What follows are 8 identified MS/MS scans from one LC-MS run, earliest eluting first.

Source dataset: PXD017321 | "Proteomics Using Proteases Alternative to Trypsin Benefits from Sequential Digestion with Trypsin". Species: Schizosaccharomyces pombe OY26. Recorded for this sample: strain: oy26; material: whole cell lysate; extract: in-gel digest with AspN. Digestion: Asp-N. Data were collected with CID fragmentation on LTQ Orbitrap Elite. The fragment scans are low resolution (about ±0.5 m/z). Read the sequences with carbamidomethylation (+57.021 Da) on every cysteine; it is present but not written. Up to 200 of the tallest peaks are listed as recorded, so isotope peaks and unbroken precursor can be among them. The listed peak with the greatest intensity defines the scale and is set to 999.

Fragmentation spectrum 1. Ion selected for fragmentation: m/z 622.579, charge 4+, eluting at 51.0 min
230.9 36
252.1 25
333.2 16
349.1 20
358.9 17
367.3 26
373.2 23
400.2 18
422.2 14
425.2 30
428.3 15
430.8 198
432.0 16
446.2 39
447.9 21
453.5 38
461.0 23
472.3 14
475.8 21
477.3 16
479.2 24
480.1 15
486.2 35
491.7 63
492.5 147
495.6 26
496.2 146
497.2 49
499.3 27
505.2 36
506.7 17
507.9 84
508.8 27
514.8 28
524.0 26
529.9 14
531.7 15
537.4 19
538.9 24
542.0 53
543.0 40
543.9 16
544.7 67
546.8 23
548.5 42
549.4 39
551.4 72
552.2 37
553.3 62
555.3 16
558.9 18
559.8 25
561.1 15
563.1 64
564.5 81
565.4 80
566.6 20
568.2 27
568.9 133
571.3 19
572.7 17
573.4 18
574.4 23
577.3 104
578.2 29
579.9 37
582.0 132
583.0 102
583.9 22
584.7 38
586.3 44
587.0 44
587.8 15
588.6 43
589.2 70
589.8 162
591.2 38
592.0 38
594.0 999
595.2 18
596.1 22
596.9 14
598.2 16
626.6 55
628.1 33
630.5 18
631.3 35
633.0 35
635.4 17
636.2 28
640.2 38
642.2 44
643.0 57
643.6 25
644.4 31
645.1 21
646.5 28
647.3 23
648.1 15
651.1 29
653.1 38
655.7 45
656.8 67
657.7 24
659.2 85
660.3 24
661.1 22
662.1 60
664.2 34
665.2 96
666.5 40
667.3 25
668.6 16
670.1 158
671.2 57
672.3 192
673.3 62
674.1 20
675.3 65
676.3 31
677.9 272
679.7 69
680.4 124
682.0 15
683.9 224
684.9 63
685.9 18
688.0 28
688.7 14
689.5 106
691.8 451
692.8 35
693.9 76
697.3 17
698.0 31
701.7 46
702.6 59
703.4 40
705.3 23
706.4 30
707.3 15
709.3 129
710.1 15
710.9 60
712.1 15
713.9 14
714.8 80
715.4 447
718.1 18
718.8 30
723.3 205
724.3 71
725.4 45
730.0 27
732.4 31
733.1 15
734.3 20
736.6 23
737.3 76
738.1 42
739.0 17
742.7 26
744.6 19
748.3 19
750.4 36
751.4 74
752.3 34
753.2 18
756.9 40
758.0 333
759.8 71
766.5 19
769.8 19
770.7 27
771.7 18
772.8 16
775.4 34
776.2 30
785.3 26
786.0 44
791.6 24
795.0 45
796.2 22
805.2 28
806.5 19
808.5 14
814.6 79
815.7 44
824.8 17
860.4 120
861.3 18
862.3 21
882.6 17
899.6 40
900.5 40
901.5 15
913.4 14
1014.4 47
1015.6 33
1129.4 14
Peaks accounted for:
715.4 → y18+++
758.0 → y19+++
723.3 → y6
430.8 → y7++
672.3 → y17+++
496.2 → y4
860.4 → y7
507.9 → b9++
724.3 → y6 13C
497.2 → y4 13C
1014.4 → b9
1015.6 → b9 13C
425.2 → y3
861.3 → y7 13C
Best match: DTKEGRIVDDKELKHNIASRY [99%]
Calculated monoisotopic mass: 2486.2877 Da
Explained intensity: 18%
Stretches of unproven order: D1-T2, G5-D9, D10-K14, N16-I17, S19-Y21

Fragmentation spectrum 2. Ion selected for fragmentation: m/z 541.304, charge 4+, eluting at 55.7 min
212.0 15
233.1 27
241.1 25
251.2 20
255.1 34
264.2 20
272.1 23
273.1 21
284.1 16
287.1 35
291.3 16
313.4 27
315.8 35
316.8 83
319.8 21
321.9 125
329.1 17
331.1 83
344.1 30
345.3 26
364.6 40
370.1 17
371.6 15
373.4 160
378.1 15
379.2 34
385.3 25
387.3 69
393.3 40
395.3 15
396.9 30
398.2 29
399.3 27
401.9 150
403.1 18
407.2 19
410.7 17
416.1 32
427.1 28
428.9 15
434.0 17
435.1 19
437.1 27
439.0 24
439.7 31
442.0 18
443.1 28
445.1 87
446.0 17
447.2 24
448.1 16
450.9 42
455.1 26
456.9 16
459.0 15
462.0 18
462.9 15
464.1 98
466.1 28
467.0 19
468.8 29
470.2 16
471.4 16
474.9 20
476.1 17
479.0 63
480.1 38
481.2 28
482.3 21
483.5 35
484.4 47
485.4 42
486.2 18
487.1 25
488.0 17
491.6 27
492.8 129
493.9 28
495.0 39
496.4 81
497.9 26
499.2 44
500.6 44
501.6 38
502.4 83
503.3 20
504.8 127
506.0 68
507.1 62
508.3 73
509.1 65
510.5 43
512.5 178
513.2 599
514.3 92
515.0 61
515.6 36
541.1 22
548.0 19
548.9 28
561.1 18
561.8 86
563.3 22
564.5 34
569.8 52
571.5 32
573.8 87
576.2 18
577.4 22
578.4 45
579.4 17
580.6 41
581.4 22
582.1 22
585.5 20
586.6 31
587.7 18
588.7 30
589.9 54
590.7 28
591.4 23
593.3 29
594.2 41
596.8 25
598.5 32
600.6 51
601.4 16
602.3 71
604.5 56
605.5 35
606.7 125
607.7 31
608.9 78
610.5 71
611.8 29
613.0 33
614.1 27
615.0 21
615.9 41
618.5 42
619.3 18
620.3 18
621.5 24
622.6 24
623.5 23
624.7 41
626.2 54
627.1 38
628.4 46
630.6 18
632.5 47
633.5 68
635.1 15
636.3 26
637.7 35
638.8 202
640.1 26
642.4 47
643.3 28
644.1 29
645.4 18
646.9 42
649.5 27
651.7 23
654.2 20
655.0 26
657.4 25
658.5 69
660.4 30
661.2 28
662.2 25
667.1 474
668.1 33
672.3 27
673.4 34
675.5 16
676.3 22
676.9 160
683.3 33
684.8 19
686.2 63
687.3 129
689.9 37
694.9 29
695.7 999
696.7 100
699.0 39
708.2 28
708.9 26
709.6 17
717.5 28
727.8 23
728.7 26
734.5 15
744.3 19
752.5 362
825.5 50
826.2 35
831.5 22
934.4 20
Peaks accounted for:
695.7 → y12++
513.2 → b4
667.1 → y11++
638.8 → b11++
512.5 → b9-H2O++
492.8 → y8++
464.1 → y12+++ or b8++
514.3 → b4 13C
445.1 → y11+++
561.8 → y9++
316.8 → y5++
331.1 → b5++
496.4 → b4-NH3
660.4 → b5
385.3 → b3
Best match: DRLKFLGPNHPRVNRETL [99%]
Calculated monoisotopic mass: 2161.1869 Da
Explained intensity: 32%
Stretches of unproven order: D1-L3, P8-N9, R12-V13, N14-L18

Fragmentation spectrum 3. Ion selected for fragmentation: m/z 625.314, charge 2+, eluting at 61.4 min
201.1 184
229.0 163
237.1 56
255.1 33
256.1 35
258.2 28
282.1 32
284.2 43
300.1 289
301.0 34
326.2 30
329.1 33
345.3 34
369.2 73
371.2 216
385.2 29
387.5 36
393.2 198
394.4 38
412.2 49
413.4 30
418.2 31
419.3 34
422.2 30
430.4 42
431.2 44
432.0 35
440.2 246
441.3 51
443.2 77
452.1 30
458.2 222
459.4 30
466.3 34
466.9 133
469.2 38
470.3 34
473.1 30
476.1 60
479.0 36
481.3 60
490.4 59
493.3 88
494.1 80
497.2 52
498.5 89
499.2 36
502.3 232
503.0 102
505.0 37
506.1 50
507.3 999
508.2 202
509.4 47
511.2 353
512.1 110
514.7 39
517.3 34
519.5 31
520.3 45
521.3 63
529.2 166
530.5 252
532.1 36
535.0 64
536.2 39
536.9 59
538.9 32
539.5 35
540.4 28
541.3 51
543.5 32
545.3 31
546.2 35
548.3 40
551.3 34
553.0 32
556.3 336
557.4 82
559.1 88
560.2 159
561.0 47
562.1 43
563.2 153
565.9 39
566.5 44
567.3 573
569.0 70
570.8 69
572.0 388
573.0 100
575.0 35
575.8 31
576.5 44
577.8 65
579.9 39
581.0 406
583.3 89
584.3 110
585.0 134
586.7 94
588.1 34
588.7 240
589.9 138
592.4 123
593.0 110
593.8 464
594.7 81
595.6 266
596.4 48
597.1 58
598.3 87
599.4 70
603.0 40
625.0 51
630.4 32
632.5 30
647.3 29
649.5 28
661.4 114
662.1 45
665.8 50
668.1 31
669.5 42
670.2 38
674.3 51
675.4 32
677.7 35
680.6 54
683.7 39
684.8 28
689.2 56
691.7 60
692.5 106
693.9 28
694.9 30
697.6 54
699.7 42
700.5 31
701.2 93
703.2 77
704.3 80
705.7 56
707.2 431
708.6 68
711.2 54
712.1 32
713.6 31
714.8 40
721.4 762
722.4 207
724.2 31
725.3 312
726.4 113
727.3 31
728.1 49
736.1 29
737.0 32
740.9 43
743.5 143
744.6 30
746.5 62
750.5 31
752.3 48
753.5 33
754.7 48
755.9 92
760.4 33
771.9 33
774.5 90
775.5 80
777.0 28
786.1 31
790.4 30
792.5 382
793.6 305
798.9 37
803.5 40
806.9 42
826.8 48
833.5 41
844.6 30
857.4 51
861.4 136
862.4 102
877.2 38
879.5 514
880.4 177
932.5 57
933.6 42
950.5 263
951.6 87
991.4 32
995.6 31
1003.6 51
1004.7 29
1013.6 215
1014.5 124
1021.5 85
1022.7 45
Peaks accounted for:
507.3 → y4
721.4 → y6
879.5 → y8
581.0 → b11++
792.5 → y7
511.2 → y10++ or b6-H2O
725.3 → b8-H2O
300.1 → b3
950.5 → y9
440.2 → b5-H2O or y8++
458.2 → b5
371.2 → b4
1013.6 → b10
722.4 → y6 13C
508.2 → y4 13C
393.2 → y3
201.1 → a2
880.4 → y8 13C
529.2 → b6
229.0 → b2
743.5 → b8
861.4 → y8-H2O
1014.5 → b10 13C
726.4 → b8-H2O 13C
774.5 → y7-H2O
951.6 → y9 13C
1021.5 → y10
932.5 → y9-H2O
237.1 → y2
1003.6 → y10-H2O
933.6 → y9-H2O 13C
394.4 → y3 13C
282.1 → b3-H2O
995.6 → b10-H2O
744.6 → b8 13C
459.4 → b5 13C
1004.7 → y10-H2O 13C
Best match: DLAASATLNRM(ox)A [99%]
Calculated monoisotopic mass: 1248.6132 Da
Explained intensity: 40%
Stretches of unproven order: D1-L2, T7-L8

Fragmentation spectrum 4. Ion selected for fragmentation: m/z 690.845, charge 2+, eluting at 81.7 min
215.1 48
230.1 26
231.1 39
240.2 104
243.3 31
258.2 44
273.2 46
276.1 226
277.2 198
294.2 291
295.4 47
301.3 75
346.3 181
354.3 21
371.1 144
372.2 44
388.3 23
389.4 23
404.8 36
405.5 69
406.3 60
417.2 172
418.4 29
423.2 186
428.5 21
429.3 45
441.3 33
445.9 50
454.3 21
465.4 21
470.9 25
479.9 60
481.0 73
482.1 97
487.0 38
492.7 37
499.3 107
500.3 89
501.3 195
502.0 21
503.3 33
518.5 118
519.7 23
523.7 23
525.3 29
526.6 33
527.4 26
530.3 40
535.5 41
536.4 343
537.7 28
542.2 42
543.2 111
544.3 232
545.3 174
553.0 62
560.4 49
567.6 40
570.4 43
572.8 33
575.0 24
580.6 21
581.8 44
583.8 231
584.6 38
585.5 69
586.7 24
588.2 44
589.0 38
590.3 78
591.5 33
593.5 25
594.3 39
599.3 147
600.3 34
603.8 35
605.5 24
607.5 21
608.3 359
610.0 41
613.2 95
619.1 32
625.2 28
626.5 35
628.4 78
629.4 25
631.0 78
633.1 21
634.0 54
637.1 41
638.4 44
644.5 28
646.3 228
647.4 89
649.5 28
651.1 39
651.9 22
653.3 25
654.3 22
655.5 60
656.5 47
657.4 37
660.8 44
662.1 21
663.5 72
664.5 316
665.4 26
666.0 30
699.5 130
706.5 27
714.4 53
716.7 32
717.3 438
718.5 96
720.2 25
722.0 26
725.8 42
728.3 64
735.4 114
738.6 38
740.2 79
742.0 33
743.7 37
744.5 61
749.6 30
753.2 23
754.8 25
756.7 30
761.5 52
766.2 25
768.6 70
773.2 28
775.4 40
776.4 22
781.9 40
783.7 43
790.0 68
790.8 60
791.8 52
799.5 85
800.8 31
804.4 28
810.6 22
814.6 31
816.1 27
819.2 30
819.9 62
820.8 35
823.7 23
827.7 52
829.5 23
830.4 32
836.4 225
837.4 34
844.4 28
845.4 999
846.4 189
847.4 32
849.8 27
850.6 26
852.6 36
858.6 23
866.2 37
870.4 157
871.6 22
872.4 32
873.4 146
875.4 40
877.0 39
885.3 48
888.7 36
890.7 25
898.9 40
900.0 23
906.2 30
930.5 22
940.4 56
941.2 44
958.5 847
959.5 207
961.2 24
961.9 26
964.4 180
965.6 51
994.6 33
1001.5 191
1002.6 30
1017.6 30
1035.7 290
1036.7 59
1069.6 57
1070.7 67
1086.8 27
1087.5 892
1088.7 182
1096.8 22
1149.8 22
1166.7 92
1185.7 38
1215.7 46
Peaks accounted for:
845.4 → b8
1087.5 → b10
958.5 → b9
717.3 → b7
608.3 → b11++
536.4 → y4
664.5 → y5
294.2 → y2
544.3 → b10++
583.8 → y10++
646.3 → b6
276.1 → y2-H2O
836.4 → y7
959.5 → b9 13C
846.4 → b8 13C
423.2 → y3
346.3 → b3
964.4 → y8
545.3 → b5
417.2 → b4
518.5 → y9++
735.4 → y6
718.5 → b7 13C
647.4 → b6 13C
215.1 → b2
837.4 → y7 13C
418.4 → b4 13C
665.4 → y5 13C
Best match: DVMAKTAQLEQF [99%]
Calculated monoisotopic mass: 1379.6755 Da
Explained intensity: 47%
Stretches of unproven order: D1-V2

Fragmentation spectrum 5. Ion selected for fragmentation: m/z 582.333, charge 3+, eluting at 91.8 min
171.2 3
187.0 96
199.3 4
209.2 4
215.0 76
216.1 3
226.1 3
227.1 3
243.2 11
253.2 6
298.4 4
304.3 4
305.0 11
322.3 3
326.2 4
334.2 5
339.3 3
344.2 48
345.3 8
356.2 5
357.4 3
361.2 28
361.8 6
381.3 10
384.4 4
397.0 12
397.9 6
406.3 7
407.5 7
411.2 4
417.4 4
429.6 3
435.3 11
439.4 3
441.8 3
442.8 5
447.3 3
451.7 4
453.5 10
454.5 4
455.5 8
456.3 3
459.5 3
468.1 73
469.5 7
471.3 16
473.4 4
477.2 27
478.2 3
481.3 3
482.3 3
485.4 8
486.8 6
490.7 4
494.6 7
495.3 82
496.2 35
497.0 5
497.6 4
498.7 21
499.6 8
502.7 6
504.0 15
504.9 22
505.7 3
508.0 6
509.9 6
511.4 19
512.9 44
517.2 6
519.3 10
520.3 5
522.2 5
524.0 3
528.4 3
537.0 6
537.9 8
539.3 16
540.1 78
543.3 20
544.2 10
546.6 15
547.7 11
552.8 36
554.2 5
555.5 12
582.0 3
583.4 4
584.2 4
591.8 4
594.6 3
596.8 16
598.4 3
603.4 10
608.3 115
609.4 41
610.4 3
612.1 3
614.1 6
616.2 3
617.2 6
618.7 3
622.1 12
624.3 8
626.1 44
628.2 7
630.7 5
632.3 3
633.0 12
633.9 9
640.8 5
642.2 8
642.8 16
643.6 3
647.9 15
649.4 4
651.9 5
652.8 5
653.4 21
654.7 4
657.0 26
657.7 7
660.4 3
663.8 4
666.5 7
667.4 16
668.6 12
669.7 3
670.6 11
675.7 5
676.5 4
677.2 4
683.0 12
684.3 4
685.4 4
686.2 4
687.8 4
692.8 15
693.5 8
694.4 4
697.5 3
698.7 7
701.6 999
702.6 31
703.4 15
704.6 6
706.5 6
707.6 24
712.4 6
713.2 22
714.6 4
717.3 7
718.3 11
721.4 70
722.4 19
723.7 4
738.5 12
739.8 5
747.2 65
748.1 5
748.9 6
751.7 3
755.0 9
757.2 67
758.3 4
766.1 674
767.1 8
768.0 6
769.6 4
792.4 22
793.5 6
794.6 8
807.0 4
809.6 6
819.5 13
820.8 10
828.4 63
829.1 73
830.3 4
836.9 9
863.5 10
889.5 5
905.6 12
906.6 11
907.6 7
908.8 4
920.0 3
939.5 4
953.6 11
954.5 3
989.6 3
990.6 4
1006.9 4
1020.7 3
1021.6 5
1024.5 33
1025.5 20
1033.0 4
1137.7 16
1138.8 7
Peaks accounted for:
701.6 → y13++
766.1 → y14++
608.3 → y5
187.0 → a2
495.3 → y4
540.1 → y10++
215.0 → b2
721.4 → y6
747.2 → b14++
828.4 → b15++
344.2 → b3
512.9 → b10++
626.1 → b12++
609.4 → y5 13C
1024.5 → b10
361.2 → y6++
792.4 → y7
1025.5 → b10 13C
722.4 → y6 13C
793.5 → y7 13C
Best match: DVEPLLSKAAILNKYA [99%]
Calculated monoisotopic mass: 1743.9771 Da
Explained intensity: 62%
Stretches of unproven order: D1-V2, P4-L6, S7-A9, N13-K14

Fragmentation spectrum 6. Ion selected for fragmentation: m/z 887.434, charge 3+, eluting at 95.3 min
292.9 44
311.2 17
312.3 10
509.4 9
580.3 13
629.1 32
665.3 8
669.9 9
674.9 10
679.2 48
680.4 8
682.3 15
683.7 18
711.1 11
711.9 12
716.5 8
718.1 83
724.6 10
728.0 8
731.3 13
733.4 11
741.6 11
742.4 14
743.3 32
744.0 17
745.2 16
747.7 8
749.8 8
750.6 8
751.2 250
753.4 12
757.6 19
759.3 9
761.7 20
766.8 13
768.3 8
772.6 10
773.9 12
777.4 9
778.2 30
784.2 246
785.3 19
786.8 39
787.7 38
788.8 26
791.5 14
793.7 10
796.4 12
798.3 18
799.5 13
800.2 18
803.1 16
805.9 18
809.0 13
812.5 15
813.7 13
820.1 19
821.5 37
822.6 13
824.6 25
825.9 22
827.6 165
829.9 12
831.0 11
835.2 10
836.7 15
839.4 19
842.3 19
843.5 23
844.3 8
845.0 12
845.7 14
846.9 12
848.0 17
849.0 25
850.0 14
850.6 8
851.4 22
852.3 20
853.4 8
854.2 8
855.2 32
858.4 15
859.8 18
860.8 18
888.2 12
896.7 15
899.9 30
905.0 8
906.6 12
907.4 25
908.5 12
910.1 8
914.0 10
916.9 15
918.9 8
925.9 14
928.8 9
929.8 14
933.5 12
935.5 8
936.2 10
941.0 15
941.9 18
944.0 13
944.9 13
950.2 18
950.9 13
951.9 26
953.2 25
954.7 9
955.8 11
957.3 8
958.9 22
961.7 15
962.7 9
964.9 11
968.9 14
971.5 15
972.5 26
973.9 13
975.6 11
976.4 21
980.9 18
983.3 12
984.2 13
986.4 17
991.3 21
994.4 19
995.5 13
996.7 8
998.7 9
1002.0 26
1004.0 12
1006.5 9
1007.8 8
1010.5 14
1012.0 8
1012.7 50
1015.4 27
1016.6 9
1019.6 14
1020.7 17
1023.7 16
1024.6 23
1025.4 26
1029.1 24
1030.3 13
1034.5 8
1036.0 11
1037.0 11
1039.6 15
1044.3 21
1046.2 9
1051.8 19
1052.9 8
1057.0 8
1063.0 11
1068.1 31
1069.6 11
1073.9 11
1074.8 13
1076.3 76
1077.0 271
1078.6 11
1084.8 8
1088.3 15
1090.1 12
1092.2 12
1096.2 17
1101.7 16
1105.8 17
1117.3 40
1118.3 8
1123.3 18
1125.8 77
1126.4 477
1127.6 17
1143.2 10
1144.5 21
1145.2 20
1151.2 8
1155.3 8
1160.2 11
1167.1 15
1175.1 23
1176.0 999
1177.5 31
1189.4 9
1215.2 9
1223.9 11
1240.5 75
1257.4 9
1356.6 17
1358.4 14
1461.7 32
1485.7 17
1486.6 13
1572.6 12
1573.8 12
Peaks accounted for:
1176.0 → b21++
1126.4 → b20++ or b10-H2O
1077.0 → b19++
751.2 → b20+++
784.2 → b21+++
718.1 → b19+++
1012.7 → b18++
786.8 → b14++
743.3 → b13++
843.5 → b8
1144.5 → b10
844.3 → b8 13C
Best match: DARGSEINWDLVESPKPEQVVEY [99%]
Calculated monoisotopic mass: 2659.2766 Da
Explained intensity: 44%
Stretches of unproven order: D1-N8, W9-D10, L11-E13, P15-E18, E22-Y23

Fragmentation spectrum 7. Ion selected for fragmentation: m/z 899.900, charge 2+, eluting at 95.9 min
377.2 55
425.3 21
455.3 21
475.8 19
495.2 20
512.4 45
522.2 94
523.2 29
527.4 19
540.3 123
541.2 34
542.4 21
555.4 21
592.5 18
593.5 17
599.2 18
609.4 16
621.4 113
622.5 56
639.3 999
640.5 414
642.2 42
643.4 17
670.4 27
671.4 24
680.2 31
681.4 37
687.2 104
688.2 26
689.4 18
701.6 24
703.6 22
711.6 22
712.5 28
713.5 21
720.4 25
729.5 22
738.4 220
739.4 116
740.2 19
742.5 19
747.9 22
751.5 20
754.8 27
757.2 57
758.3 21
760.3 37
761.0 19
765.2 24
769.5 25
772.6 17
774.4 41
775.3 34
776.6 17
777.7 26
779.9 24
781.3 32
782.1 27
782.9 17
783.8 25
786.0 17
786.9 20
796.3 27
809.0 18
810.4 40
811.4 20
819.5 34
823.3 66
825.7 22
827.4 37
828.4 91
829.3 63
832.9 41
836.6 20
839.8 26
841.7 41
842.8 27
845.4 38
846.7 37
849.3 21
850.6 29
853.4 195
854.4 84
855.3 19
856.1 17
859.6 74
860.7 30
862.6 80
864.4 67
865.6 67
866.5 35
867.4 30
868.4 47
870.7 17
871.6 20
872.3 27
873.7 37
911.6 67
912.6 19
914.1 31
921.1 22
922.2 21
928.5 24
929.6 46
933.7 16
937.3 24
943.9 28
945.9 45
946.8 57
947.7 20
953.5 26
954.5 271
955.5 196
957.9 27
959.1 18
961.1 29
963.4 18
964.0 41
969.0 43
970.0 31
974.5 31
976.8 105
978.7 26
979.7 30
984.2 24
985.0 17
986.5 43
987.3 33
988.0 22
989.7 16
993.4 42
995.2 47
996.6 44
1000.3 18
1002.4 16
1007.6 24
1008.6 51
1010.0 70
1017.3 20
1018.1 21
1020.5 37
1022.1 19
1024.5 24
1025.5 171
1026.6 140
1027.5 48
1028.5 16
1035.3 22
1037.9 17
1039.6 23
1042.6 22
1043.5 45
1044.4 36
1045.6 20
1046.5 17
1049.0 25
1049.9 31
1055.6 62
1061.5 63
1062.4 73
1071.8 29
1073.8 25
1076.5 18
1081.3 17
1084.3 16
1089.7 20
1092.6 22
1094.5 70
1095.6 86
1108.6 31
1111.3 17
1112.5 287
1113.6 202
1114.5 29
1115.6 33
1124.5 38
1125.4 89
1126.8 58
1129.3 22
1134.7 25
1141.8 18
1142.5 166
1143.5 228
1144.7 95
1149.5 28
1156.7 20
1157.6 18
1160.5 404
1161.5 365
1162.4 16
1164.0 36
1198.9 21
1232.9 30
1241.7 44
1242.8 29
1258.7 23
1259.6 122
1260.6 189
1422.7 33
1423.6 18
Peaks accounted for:
639.3 → y6
640.5 → y6 13C
1160.5 → b10
1161.5 → b10 13C
1112.5 → y11
954.5 → y9
1143.5 → b10-NH3
738.4 → y7
1113.6 → y11 13C
955.5 → y9 13C
853.4 → y8
1025.5 → y10
1142.5 → b10-H2O
1026.6 → y10 13C
540.3 → b4
1259.6 → y12
739.4 → y7 13C
621.4 → y12-H2O++ or y6-H2O
687.2 → b5
522.2 → b4-H2O
828.4 → b7-NH3
854.4 → y8 13C
1094.5 → y11-H2O
829.3 → b7-NH3 13C
1061.5 → b9
377.2 → b3
1043.5 → b9-H2O
774.4 → b6
845.4 → b7
827.4 → b7-H2O
541.2 → b4 13C
1422.7 → y13
688.2 → b5 13C
720.4 → y7-H2O
455.3 → y4
1423.6 → y13 13C
Best match: DFNYFSATDVPSAEHV [99%]
Calculated monoisotopic mass: 1797.7846 Da
Explained intensity: 52%
Stretches of unproven order: D1-N3, P11-S12, A13-V16

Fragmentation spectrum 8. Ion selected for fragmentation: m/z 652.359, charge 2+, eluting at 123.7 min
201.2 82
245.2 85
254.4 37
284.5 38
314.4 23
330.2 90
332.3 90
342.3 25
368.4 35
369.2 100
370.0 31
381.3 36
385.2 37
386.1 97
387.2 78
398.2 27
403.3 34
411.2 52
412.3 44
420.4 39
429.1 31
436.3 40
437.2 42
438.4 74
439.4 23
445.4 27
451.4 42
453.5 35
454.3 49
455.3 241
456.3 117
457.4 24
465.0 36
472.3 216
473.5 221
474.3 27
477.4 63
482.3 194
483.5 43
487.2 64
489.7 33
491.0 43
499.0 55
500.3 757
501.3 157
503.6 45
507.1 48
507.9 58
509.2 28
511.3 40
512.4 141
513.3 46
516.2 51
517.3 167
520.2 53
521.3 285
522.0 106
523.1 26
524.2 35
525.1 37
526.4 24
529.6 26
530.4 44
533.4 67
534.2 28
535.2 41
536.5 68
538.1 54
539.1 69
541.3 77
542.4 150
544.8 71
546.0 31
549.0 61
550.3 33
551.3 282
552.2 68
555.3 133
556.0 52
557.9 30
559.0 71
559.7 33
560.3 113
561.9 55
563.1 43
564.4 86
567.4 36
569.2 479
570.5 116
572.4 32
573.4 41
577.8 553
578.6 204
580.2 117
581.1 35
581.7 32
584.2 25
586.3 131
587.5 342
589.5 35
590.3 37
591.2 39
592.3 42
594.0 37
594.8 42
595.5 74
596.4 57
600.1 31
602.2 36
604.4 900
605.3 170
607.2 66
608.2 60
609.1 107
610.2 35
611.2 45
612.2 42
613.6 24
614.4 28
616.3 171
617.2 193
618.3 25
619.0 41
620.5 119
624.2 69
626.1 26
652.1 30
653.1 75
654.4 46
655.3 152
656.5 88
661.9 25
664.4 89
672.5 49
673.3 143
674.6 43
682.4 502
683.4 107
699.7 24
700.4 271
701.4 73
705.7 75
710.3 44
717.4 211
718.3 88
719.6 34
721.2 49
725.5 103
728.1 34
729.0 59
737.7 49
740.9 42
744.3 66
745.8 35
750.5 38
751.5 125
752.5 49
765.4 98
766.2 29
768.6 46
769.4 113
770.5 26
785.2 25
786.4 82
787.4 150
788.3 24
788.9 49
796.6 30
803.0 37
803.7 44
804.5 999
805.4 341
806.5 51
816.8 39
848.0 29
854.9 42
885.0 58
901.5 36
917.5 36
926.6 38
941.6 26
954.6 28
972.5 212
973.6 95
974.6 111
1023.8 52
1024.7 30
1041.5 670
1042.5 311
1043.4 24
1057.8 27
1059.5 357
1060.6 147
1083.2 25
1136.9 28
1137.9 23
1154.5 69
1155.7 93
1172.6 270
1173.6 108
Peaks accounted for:
804.5 → y8
604.4 → y6
500.3 → b5
1041.5 → b11-H2O
682.4 → b7-H2O
1059.5 → b11
587.5 → b6
805.4 → y8 13C
1042.5 → b11-H2O 13C
700.4 → b7
1172.6 → b12
472.3 → a5
972.5 → b10
717.4 → y7
482.3 → b5-H2O
605.3 → y6 13C
517.3 → y5
501.3 → b5 13C
787.4 → b8
1060.6 → b11 13C
586.3 → y6-H2O
769.4 → b8-H2O
974.6 → y10
1173.6 → b12 13C
683.4 → b7-H2O 13C
369.2 → b4-H2O
973.6 → b10 13C
332.3 → y3
330.2 → b3
718.3 → y7 13C
245.2 → y2
201.2 → a2
701.4 → b7 13C
483.5 → b5-H2O 13C
901.5 → b9
917.5 → y9
403.3 → y4
770.5 → b8-H2O 13C
788.3 → b8 13C
Best match: DLTGLSISNASLL [99%]
Calculated monoisotopic mass: 1302.7031 Da
Explained intensity: 46%
Stretches of unproven order: D1-T3